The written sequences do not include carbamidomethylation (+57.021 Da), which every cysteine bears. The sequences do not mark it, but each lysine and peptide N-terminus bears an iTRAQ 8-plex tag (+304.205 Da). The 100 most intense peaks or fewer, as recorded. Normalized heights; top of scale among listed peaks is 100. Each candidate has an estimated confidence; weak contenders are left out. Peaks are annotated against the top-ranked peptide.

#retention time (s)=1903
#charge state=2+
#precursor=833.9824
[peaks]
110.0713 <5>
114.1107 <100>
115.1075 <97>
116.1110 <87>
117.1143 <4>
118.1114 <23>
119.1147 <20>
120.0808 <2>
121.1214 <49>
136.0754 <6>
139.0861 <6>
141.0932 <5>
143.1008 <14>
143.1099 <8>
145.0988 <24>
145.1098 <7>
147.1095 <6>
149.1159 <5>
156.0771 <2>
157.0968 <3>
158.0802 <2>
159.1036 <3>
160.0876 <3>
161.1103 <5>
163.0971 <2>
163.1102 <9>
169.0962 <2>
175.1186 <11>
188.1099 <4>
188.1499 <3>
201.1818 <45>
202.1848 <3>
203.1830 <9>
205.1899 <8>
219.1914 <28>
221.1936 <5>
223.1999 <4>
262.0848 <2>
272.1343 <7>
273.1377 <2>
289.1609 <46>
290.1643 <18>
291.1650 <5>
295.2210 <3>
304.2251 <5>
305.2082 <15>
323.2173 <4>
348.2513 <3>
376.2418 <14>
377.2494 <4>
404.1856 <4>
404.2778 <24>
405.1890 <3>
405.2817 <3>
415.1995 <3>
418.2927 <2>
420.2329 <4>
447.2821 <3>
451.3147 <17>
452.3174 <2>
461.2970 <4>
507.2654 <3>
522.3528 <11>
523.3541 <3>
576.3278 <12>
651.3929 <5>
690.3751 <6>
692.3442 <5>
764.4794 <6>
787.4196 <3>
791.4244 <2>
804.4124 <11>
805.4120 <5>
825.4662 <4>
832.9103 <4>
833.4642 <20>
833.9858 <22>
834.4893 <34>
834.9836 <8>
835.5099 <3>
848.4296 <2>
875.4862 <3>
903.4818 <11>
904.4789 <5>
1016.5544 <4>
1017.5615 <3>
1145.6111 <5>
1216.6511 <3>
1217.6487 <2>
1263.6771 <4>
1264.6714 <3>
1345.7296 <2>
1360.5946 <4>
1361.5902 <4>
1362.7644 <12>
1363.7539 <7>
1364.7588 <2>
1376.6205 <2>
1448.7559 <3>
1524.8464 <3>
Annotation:
451.31,y(1)
522.35,y(2)
651.39,y(3)
764.48,y(4)
1263.68,y(9)
404.28,b(1)
461.30,b(2)
576.33,b(3)
690.38,b(4)
804.41,b(5)
903.48,b(6)
1016.55,b(7)
1145.61,b(8)
1216.65,b(9)
875.49,a(6)
825.47,parent-17(2+)
114.11,reporter
115.11,reporter
116.11,reporter
117.11,reporter
118.11,reporter
119.11,reporter
121.12,reporter
405.28,b(1) isotope
452.32,y(1) isotope
523.35,y(2) isotope
805.41,b(5) isotope
904.48,b(6) isotope
1017.56,b(7) isotope
1217.65,b(9) isotope
1264.67,y(9) isotope
First choice: VGDNNVLEAK (confidence 99%)
Modifications: only the fixed ones
Chemical formula: C58[13C]14H123N19[15N]2O23
Calculated mass: 1665.9511 Da
Mass error: -0.5 ppm
Matched intensity: 50%
Cleavages seen: 9 of 9
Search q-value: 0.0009
Precursor neutral mass: 1665.950 Da

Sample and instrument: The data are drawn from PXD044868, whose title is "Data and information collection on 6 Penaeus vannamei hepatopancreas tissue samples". Organism: Penaeus vannamei. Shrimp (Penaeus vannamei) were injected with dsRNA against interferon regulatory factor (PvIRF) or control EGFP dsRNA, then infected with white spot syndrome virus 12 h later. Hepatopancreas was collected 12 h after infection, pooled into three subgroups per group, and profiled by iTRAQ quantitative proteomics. Sample details: material: hepatopancreas; treatment: white spot syndrome virus infection; time: 12 h post infection. Enzymatic digestion was performed using trypsin. Measurements were performed with Q Exactive HF as the instrument.